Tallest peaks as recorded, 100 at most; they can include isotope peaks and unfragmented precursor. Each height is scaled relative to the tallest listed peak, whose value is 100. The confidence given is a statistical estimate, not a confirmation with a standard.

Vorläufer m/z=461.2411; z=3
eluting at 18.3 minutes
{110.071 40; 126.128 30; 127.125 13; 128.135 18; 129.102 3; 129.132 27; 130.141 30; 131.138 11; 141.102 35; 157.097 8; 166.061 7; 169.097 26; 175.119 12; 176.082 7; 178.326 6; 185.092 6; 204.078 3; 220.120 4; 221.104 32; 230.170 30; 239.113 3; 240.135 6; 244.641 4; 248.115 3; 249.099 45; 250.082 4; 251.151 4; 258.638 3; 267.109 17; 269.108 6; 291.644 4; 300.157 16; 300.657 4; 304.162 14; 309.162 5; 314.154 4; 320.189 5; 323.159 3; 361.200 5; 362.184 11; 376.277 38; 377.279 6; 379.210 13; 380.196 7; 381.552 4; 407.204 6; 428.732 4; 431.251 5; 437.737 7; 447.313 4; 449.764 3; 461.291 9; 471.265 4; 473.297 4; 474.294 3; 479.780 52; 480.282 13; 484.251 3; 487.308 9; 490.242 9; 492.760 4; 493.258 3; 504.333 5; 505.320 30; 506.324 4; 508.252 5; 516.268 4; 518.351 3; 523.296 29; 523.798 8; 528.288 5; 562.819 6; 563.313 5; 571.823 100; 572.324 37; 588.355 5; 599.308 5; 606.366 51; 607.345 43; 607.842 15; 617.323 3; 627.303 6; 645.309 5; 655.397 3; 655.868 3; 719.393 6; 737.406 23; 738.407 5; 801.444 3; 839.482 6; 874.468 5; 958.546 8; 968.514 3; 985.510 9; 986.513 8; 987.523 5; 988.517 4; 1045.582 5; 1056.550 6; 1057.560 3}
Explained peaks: imm H at 110.071; reporter ion at 126.128; reporter ion at 127.125; reporter ion at 128.135; reporter ion at 129.132; reporter ion at 130.141; reporter ion at 131.138; cleaved tag at 230.170; a2 at 239.113; b2-H2O at 249.099; b2 at 267.109; b5-H2O++ at 314.154; b5++ at 323.159; b3-H2O at 362.184; y1 at 376.277; y1 iso1 at 377.279; HLQ internal at 379.210; b3 at 380.196; y5-H2O++ at 428.732; y5++ at 437.737; y2-H2O at 487.308; b4-H2O at 490.242; y6-H2O++ at 492.760; y6-H2O++ iso1 at 493.258; y2 at 505.320; y2 iso1 at 506.324; b4 at 508.252; HLQH internal at 516.268; y3-H2O at 588.355; y3 at 606.366; b5-H2O at 627.303; b5 at 645.309; y4-H2O at 719.393; y4 at 737.406; y4 iso1 at 738.407; y5 at 874.468
Call: EHLQHMTEK[TMT6plex]
Probability correct: 99%
Not ruled out: none found
Modifications: a TMT 6/10/11-plex tag on K9
Matched intensity: 44%
Cleavages seen: 7 of 8
Source protein: Succinate dehydrogenase assembly factor 2, mitochondrial (SDHAF2, Q9NX18)
Residues: 92-100
Taxon: Homo sapiens

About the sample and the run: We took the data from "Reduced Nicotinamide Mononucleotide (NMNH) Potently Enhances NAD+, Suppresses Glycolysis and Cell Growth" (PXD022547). The sample was prepared from Homo sapiens. The sample: material: cultured cells. Digestion was done with trypsin. Acquired on Orbitrap Fusion Lumos with HCD.